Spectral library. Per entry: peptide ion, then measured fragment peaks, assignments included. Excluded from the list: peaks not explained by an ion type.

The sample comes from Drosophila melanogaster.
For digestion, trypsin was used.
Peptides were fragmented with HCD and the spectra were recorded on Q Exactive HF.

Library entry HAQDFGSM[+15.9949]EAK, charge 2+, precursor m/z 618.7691
102.055,5% = immonium E;110.072,100% = immonium H;129.103,26% = y1-H2O;130.087,14% = y1-NH3;147.113,25% = y1;181.109,28% = a2;200.140,2% = y2-H2O;201.124,2% = y2-NH3
209.104,82% = b2;218.150,21% = y2;319.151,17% = b3-H2O;329.183,14% = y3-H2O;337.163,3% = b3;347.194,4% = y3;436.670,7% = b8-H2O 2+;452.190,10% = b4
586.773,30% = parent-CH4SO 2+;599.261,4% = b5;609.766,3% = parent-H2O 2+;638.279,5% = y6;656.276,3% = b6;721.353,8% = y7-CH4SO;725.303,4% = b7-H2O;743.309,4% = b7
785.355,4% = y7;900.375,4% = y8;1011.410,7% = y9-NH3;1028.431,8% = y9;1035.474,18% = y10-CH4SO;1099.469,10% = y10
Est. probability: 0.99

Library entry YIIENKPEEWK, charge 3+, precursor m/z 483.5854
129.102,34% = y1-H2O;130.086,14% = y1-NH3;136.076,100% = immonium Y;147.113,21% = y1;159.092,7% = immonium W;199.108,2% = internal-PE-CO;209.092,4% = internal-PE-H2O;215.139,20% = internal-IE-CO
227.102,3% = internal-PE;243.136,11% = internal-IE;249.160,60% = a2;277.154,10% = b2;316.165,2% = y2-NH3;333.192,16% = y2;356.144,11% = internal-PEE;444.224,5% = y3-H2O
462.236,2% = y3;465.736,4% = y7 2+;521.255,9% = y8-H2O 2+;530.255,4% = y8 2+;586.802,10% = y9 2+;670.321,3% = y5-H2O;688.332,35% = y5;816.423,2% = y6
930.458,11% = y7;1059.515,8% = y8
Est. probability: 0.99

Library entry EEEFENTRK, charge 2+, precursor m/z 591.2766
84.045,36% = immonium E-H2O;84.082,39% = immonium K-NH3;102.055,56% = a1;120.081,66% = immonium F;129.103,65% = y1-H2O;130.087,32% = y1-NH3;147.113,100% = y1;231.095,39% = a2
241.082,68% = b2-H2O;259.091,33% = b2;303.214,12% = y2;370.124,35% = b3-H2O;388.141,15% = b3;397.711,25% = y6 2+;404.262,21% = y3;453.230,22% = y7-H2O 2+
462.240,13% = y7 2+;501.278,14% = y4-NH3;517.752,17% = y8-H2O 2+;518.308,67% = y4;582.271,78% = parent-H2O 2+;630.326,17% = y5-NH3;647.348,69% = y5;777.379,14% = y6-NH3
794.418,63% = y6;905.451,12% = y7-H2O;923.457,45% = y7
Est. probability: 0.99

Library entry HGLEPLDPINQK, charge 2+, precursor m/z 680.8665
110.072,75% = immonium H;129.103,12% = y1-H2O;130.087,4% = y1-NH3;143.118,3% = internal-GL-CO;147.113,12% = y1;167.093,7% = a2;171.113,3% = internal-GL;183.149,8% = internal-PL-CO
195.088,57% = b2;211.144,3% = internal-PL;243.109,9% = internal-NQ;257.161,8% = y2-H2O;258.145,16% = y2-NH3;275.172,8% = y2;280.177,2% = a3;290.161,29% = b3-H2O
308.172,27% = b3;325.186,10% = internal-PIN;326.170,21% = internal-PLD;372.188,14% = y3-NH3;389.215,38% = y3;409.218,8% = a4;419.204,3% = b4-H2O;430.222,4% = b8 2+
437.215,72% = b4;453.244,6% = internal-PINQ;536.311,2% = internal-PLDPI;582.325,10% = y5-NH3;599.352,100% = y5;619.354,2% = a6;647.347,9% = b6;650.353,2% = internal-PLDPIN
671.855,2% = parent-H2O 2+;672.360,3% = parent-NH3 2+;714.384,7% = y6;744.366,11% = b7-H2O;762.380,78% = b7;907.489,7% = y8-NH3;924.518,41% = y8;944.523,2% = a9
972.517,13% = b9;1035.559,4% = y9-H2O;1053.553,7% = y9;1223.672,13% = y11
Est. probability: 0.99

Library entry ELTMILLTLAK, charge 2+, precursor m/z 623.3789
86.097,81% = immonium L/I;102.055,9% = a1;104.053,8% = immonium M;129.102,13% = y1-H2O;130.086,9% = y1-NH3;147.113,11% = y1;205.100,9% = internal-TM-CO;215.139,100% = a2
218.150,25% = y2;225.123,14% = b2-H2O;227.175,8% = internal-IL;233.095,27% = internal-TM;243.134,14% = b2;310.213,12% = internal-LLT-H2O;326.171,53% = b3-H2O;328.225,12% = internal-LLT
331.231,10% = y3;344.183,11% = b3;432.283,27% = y4;457.211,9% = b4-H2O;459.264,11% = internal-LTMI;545.366,24% = y5;658.452,66% = y6;771.531,47% = y7
902.574,15% = y8;1003.618,29% = y9
Est. probability: 0.99

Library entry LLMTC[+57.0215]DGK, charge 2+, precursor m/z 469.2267
84.082,5% = immonium K-NH3;86.097,100% = immonium L/I;88.040,2% = immonium D;104.053,7% = immonium M;129.103,8% = y1-H2O;130.087,2% = y1-NH3;133.043,5% = immonium C(cam);147.113,4% = y1
186.123,1% = y2-H2O;199.181,65% = a2;204.134,11% = y2;205.099,4% = internal-MT-CO;227.175,17% = b2;233.095,2% = internal-MT;276.066,2% = internal-C[+57.0215]D;319.161,9% = y3
333.088,2% = internal-C[+57.0215]DG;377.111,4% = internal-TC[+57.0215]D;479.192,11% = y4;508.152,2% = internal-MTC[+57.0215]D;580.240,20% = y5;693.274,2% = y6-H2O;711.281,28% = y6;824.359,2% = y7
Est. probability: 0.99